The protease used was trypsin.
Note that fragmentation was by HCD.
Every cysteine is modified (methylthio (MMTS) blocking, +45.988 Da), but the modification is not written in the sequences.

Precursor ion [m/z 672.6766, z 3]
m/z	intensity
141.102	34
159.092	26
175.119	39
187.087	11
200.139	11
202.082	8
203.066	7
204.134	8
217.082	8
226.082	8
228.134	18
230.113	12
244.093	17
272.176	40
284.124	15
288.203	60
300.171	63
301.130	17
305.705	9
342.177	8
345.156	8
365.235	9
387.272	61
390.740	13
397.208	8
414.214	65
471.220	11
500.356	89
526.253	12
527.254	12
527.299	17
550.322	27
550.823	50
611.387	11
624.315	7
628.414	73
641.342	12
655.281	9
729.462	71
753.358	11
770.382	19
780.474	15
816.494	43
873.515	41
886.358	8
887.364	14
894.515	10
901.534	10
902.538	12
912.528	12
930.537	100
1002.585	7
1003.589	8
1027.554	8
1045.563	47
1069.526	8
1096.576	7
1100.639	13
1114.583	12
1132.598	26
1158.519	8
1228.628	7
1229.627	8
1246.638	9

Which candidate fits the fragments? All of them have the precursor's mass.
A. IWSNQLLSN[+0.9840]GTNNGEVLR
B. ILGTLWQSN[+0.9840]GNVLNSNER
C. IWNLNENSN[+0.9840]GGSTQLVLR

C, sequence IWNLNENSN[+0.9840]GGSTQLVLR.

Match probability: 99%
Assigned peaks: 159.092 imm(W), 175.119 y1, 200.139 int. NL-CO, 202.082 int. NS, 203.066 int. SN[+0.9840], 226.082 int. NE-H2O, 228.134 int. NL, 230.113 int. TQ, 244.093 int. NE, 272.176 a2, 288.203 y2, 300.171 b2, 301.130 int. WN, 342.177 int. NLN, 365.235 y6^2, 387.272 y3, 414.214 b3, 471.220 int. NLNE, 500.356 y4, 527.299 b4, 611.387 y5-NH3, 624.315 b5-NH3, 628.414 y5, 641.342 b5, 729.462 y6, 753.358 b6-NH3, 770.382 b6, 816.494 y7, 873.515 y8, 912.528 y9-H2O, 930.537 y9, 1027.554 y10-H2O, 1045.563 y10, 1114.583 y11-H2O, 1132.598 y11, 1228.628 y12-H2O, 1229.627 y12-H2O+i, 1246.638 y12